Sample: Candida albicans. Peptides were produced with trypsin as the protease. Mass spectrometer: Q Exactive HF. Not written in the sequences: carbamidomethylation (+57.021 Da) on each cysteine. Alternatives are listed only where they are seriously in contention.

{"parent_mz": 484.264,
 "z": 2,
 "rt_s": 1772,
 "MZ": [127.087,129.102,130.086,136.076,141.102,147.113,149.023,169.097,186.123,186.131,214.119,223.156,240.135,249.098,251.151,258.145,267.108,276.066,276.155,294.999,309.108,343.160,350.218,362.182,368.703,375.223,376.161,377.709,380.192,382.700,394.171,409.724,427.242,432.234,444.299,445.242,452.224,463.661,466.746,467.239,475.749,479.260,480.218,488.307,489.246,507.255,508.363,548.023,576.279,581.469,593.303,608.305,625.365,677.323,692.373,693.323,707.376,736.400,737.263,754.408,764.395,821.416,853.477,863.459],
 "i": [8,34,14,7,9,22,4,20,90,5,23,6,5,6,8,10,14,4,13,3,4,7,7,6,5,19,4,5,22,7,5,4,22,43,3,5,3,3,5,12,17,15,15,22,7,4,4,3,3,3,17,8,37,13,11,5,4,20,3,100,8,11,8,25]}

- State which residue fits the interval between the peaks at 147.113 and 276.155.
  A gap of 129.042 fits glutamate (E), residue mass 129.043.

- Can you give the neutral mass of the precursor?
  966.513 Da [(m/z − 1.00728) × 2].

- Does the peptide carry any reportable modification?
  None.

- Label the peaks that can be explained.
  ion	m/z
y1-18	129.102
y1-17	130.086
y1	147.113
a2	186.123
b2	214.119
internal HL-28	223.156
internal EH-18	249.098
internal HL	251.151
y2-18	258.145
internal EH	267.108
y2	276.155
b3	343.160
internal HLV	350.218
internal EHL-18	362.182
y6-18(2+)	368.703
y3	375.223
y6(2+)	377.709
internal EHL	380.192
y7(2+)	427.242
a4	452.224
parent-17(2+)	475.749
internal VEHL	479.260
b4	480.218
y4	488.307
b5-17	576.279
b5	593.303
y5	625.365
b6	692.373
y6-18	736.400
y6	754.408
b7	821.416
y7	853.477

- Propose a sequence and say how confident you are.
  NVEHLVEK
How sure: confident

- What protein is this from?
  Phosphoglycerate kinase (PGK1, P46273), residues 264 to 271.

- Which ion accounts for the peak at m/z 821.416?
  That's b7 at m/z 821.416, in other words the first 7 residues (NVEHLVE), charge 1+.

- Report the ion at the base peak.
  The peak at m/z 754.408 comes from y6, that is, the last 6 residues (EHLVEK), charge 1+.